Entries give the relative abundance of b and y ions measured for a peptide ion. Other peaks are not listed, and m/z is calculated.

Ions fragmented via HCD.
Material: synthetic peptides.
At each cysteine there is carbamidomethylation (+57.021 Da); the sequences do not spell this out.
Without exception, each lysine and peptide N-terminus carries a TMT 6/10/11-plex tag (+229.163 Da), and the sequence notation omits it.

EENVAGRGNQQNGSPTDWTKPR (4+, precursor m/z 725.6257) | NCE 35
<peaks>
175.119(0.061) y1
272.172(0.121) y2
359.213(0.091) b1
458.782(1.000) y5++
488.255(0.030) b2
493.267(0.061) b7++
578.799(0.030) b9++
602.298(0.091) b3
615.346(0.121) y8++
642.828(0.030) b10++
687.372(0.061) y10++
701.367(0.091) b4
706.858(0.030) b11++
744.394(0.061) y11++
763.879(0.061) b12++
772.404(0.091) b5
792.390(0.061) b13++
804.749(0.030) y20+++
808.423(0.061) y12++
835.906(0.121) b14++
847.763(0.030) y21+++
872.452(0.030) y13++
876.777(0.091) b20+++
909.128(0.091) b21+++
957.985(0.091) y15++
992.470(0.606) b17++
</peaks>

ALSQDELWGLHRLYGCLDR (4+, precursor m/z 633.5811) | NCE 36
<peaks>
175.119(0.220) y1
301.207(0.090) b1
397.201(0.020) y9+++
403.230(0.010) y3
414.291(0.230) b2
453.903(0.020) y11+++
501.323(0.210) b3
515.930(0.020) y12+++
526.769(0.040) y8++
563.261(0.010) y4
595.298(0.130) y9++
620.282(0.090) y5
629.382(0.130) b4
651.840(0.110) y10++
680.351(0.870) y11++
744.409(0.500) b5
773.391(1.000) y12++
783.345(0.080) y6
829.933(0.310) y13++
873.452(0.560) b6
894.454(0.100) y14++
896.429(0.100) y7
951.968(0.090) y15++
986.536(0.170) b7
</peaks>

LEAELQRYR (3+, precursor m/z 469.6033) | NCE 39
<peaks>
175.119(0.590) y1
247.645(0.040) y3++
311.675(0.060) y4++
338.182(0.370) y2
343.254(0.410) b1
368.217(0.910) y5++
432.738(0.050) y6++
468.257(0.560) y7++
472.297(1.000) b2
494.283(0.030) y3
532.778(0.280) y8++
535.314(0.210) b7++
543.334(0.880) b3
622.342(0.050) y4
672.377(0.920) b4
735.426(0.040) y5
785.461(0.090) b5
864.469(0.010) y6
913.519(0.030) b6
935.506(0.030) y7
1064.548(0.020) y8
</peaks>

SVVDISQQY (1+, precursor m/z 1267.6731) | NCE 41
<peaks>
182.081(0.020) y1
317.202(0.590) b1
416.271(0.420) b2
515.339(0.180) b3
630.366(1.000) b4
743.450(0.050) b5
830.482(0.020) b6
</peaks>

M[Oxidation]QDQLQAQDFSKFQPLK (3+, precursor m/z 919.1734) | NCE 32
<peaks>
376.276(0.500) y1
377.206(0.120) b1
489.360(0.060) y2
505.264(0.050) b2
586.413(1.000) y3
609.902(0.140) y6++
620.291(0.260) b3
653.418(0.170) y7++
714.471(0.160) y4
726.953(0.970) y8++
748.350(0.090) b4
784.466(0.110) y9++
848.495(0.140) y10++
884.014(0.250) y11++
948.043(0.180) y12++
1004.585(0.070) y13++
1021.524(0.100) b13++
1068.615(0.280) y14++
1085.554(0.140) b14++
1126.128(0.070) y15++
1190.157(0.090) y16++
1303.615(0.080) b9
</peaks>

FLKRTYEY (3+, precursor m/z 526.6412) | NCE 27
<peaks>
182.081(1.000) y1
311.124(0.156) y2
377.239(0.187) b1
424.294(0.469) b3++
502.344(0.125) b4++
601.343(0.406) y7++
698.921(0.250) b7++
</peaks>

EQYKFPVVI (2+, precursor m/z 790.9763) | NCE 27
<peaks>
231.170(0.030) y2
359.213(0.090) b1
427.292(0.080) y4
487.271(0.050) b2
504.300(0.080) b4++
574.360(0.040) y5
577.834(0.420) b5++
626.361(0.060) b6++
650.335(0.030) b3
675.895(0.900) b7++
725.429(1.000) b8++
931.618(0.030) y6
1007.593(0.030) b4
1154.661(0.070) b5
1222.740(0.030) y8
</peaks>

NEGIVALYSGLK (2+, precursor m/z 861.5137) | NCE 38
<peaks>
344.213(0.520) b1
376.276(1.000) y1
473.256(0.620) b2
489.360(0.190) y2
530.277(0.800) b3
546.381(0.470) y3
633.413(0.610) y4
643.361(1.000) b4
742.430(0.720) b5
796.477(0.580) y5
813.467(0.810) b6
909.561(0.320) y6
926.551(0.460) b7
980.598(0.460) y7
1079.666(0.280) y8
1089.614(0.170) b8
1176.646(0.060) b9
1192.750(0.030) y9
1233.668(0.060) b10
1249.772(0.130) y10
1346.752(0.050) b11
1378.814(0.040) y11
</peaks>

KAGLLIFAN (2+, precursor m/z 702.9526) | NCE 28
<peaks>
133.061(0.050) y1
204.098(0.050) y2
351.166(0.080) y3
414.789(0.040) b4++
464.250(0.020) y4
471.331(0.230) b5++
527.873(0.690) b6++
601.407(0.810) b7++
636.926(1.000) b8++
658.465(0.010) b2
828.571(0.020) b4
941.655(0.060) b5
1054.739(0.110) b6
1201.807(0.020) b7
1272.844(0.010) b8
</peaks>

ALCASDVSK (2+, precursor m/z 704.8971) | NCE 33
<peaks>
301.207(0.680) b1
376.276(0.430) y1
414.291(0.580) b2
463.308(0.390) y2
562.376(1.000) y3
574.322(0.350) b3
645.359(0.260) b4
677.403(0.180) y4
732.391(0.120) b5
764.435(0.340) y5
835.472(0.330) y6
847.418(0.860) b6
946.487(0.240) b7
995.503(0.410) y7
1033.519(0.130) b8
1108.587(0.400) y8
</peaks>

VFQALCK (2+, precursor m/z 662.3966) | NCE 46
<peaks>
329.239(1.000) b1
376.276(0.350) y1
476.307(0.540) b2
536.306(0.380) y2
604.366(0.710) b3
649.390(0.160) y3
675.403(0.310) b4
720.428(0.150) y4
788.487(0.050) b5
848.486(0.060) y5
995.555(0.060) y6
</peaks>

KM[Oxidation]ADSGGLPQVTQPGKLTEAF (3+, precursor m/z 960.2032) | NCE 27
<peaks>
166.086(0.020) y1
237.123(0.020) y2
460.767(0.260) b4++
467.214(0.010) y4
504.283(0.020) b5++
532.794(0.010) b6++
546.319(0.440) y8++
561.305(0.140) b7++
580.298(0.010) y5
587.428(0.020) b1
610.348(0.040) y9++
617.847(0.960) b8++
660.872(0.030) y10++
666.373(0.080) b9++
710.406(0.020) y11++
730.403(0.630) b10++
774.435(0.010) y12++
779.937(0.710) b11++
822.962(0.680) y13++
830.461(0.400) b12++
879.504(0.020) y14++
894.490(0.650) b13++
920.528(0.050) b4
937.556(0.030) y6
994.577(0.060) y7
1007.560(0.010) b5
1064.581(0.010) b6
1091.630(1.000) y8
1121.603(0.040) b7
1150.156(0.020) b16++
1206.698(0.070) b17++
1219.688(0.120) y9
1234.687(0.400) b8
1320.736(0.230) y10
1321.743(0.110) b19++
1419.804(0.070) y11
1459.798(0.020) b10
1547.863(0.020) y12
1558.866(0.020) b11
1644.916(0.050) y13
</peaks>